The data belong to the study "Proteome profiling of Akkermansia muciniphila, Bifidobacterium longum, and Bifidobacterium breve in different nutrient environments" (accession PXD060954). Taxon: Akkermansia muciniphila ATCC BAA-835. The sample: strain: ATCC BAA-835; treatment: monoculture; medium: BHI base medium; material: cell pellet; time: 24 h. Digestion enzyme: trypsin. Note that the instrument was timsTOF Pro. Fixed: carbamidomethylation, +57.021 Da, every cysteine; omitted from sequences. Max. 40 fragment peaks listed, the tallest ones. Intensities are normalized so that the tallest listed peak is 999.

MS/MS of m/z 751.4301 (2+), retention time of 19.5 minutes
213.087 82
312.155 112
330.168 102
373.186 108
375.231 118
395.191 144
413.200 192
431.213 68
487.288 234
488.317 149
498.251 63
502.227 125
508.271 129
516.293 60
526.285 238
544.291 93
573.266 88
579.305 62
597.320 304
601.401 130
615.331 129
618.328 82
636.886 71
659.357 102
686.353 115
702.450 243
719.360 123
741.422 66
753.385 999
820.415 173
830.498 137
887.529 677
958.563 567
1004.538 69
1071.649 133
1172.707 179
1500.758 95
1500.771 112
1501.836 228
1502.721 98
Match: ETVTLAGQTIILSR
Posterior probability: 99%
Close rivals: -
Modifications: none | Formula: C65H116N18O22 | Theoretical neutral mass: 1500.8512 Da | Precursor mass error: -3.7 ppm | Matched intensity: 52% | Bond coverage: 9 of 13 | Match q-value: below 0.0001 | Source protein: YD repeat protein (Amuc_1143, B2UR84) | Protein positions: 928-941 | Measured neutral mass: 1500.846 Da
Peak identities: 213.087 b2-H2O; 312.155 b3-H2O; 330.168 b3; 375.231 y3; 413.200 b4-H2O; 431.213 b4; 488.317 y4; 526.285 b5-H2O; 544.291 b5; 597.320 b6-H2O; 601.401 y5; 615.331 b6; 702.450 y6; 830.498 y7; 887.529 y8; 958.563 y9; 1071.649 y10; 1172.707 y11